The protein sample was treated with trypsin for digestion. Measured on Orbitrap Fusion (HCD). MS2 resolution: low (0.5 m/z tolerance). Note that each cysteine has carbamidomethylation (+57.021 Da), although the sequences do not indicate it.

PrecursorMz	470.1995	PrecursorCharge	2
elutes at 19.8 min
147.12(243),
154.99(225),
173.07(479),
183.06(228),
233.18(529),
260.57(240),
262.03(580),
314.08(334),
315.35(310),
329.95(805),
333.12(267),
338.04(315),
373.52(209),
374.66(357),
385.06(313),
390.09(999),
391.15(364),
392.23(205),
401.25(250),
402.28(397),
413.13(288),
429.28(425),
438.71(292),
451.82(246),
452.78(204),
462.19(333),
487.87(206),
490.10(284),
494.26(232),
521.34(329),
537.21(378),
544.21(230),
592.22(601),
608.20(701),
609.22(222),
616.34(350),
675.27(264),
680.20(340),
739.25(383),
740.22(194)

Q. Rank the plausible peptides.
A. EAMAM[+15.9949]GADK (prob. 0.85); else EAM[+15.9949]AMGADK (prob. 0.10)

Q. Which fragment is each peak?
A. 390.09 -> y4, 608.20 -> y6, 262.03 -> y2, 173.07 -> a2, 739.25 -> y7, 537.21 -> y5, 391.15 -> y4 isotope, 314.08 -> b3-H2O, 385.06 -> b4-H2O, 333.12 -> y3, 147.12 -> y1, 183.06 -> b2-H2O, 609.22 -> y6 isotope, 740.22 -> y7 isotope